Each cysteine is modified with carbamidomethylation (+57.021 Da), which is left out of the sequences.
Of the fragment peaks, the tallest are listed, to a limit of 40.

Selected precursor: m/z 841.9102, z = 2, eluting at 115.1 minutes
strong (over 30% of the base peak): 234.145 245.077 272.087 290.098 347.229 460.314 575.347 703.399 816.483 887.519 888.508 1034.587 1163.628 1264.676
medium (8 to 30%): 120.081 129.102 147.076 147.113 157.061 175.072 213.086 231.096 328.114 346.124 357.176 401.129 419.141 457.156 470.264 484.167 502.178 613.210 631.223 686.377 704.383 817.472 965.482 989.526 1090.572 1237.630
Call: SSDETEFALQDLLSK [0.99]
Formula: C72H115N17O29; Theoretical neutral mass: 1681.8047 Da; Error: +0.7 ppm; Share of listed intensity explained: 82%; Protein: Putative peroxiredoxin bcp (bcp, A0AAI8MKG1); Position in protein: 16-30; Taxon: Helicobacter cinaedi; Observed mass: 1681.806 Da
Interpreted peaks: 120.08 is imm(F), 129.10 is y(1)-H2O, 147.08 is a(2), 147.11 is y(1), 157.06 is b(2)-H2O, 175.07 is b(2), 213.09 is ET-H2O internal, 231.10 is ET internal, 234.15 is y(2), 245.08 is DE internal, 272.09 is b(3)-H2O, 290.10 is b(3), 328.11 is DET-H2O internal, 346.12 is DET internal, 347.23 is y(3), 357.18 is LQD internal, 401.13 is b(4)-H2O, 419.14 is b(4), 460.31 is y(4), 470.26 is LQDL internal, 502.18 is b(5)-H2O, 631.22 is b(6)-H2O, 686.38 is y(6)-NH3, 703.40 is y(6), 816.48 is y(7), 887.52 is y(8), 1034.59 is y(9), 1163.63 is y(10), 1264.68 is y(11)

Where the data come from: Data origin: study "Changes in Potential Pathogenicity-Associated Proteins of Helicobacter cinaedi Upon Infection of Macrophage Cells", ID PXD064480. The specimen is from Helicobacter cinaedi CCUG 18818 = ATCC BAA-847. Sample details: strain: ATCC BAA-847. Proteolytic enzyme: trypsin. Spectra were acquired on Q Exactive HF.